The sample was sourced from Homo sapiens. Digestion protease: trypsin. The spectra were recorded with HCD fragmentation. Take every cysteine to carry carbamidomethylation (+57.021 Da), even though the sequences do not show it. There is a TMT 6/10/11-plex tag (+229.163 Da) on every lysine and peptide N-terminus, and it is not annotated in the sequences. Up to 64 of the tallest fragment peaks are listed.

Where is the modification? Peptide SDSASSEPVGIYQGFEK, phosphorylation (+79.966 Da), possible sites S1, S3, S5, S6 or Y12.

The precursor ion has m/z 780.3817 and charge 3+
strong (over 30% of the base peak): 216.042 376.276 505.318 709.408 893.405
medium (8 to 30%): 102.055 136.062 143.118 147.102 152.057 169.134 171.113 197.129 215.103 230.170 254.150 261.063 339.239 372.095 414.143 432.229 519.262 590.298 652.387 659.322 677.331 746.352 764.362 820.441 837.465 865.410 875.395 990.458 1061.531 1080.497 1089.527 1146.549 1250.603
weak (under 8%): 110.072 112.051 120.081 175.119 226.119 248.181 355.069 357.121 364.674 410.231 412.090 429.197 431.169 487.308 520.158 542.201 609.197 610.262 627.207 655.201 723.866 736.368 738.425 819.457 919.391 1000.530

The ions b7 at 893.405, y6 at 1080.497 and b9 at 1089.527 fit Y12 and not S6. What is seen for b7 at 893.405, y6 at 1080.497 and b9 at 1089.527 fits Y12 and does not fit S5. The evidence from b7 at 893.405, y6 at 1080.497 and b9 at 1089.527 fits Y12 and not S3. It is on Y12, making the peptide SDSASSEPVGIY[Phospho]QGFEK.

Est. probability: 0.99
Peak assignments: Imm-E at 102.06, Imm-F at 120.08, internal GI-CO at 143.12, internal PV-CO at 169.13, internal GI at 171.11, internal PV at 197.13, Imm-Y(ph) at 216.04, whole tag at 230.17, internal PVG at 254.15, internal IY[Phospho] at 357.12, internal Y[Phospho]Q at 372.10, y1 at 376.28, y5-H2O++ at 410.23, internal GIY[Phospho] at 414.14, b2 at 432.23, y2-H2O at 487.31, y2 at 505.32, b3 at 519.26, internal GIY[Phospho]Q at 542.20, b4 at 590.30, internal PVGIY[Phospho] at 610.26, y3 at 652.39, b5-H2O at 659.32, b5 at 677.33, y4 at 709.41, y10++ at 723.87, a6 at 736.37, b6-H2O at 746.35, b6 at 764.36, y5-H2O at 819.46, y5-NH3 at 820.44, y5 at 837.47, a7 at 865.41, b7-H2O at 875.40, b7 at 893.41, b8 at 990.46, a9 at 1061.53, y6 at 1080.50, b9 at 1089.53, b10 at 1146.55, y8 at 1250.60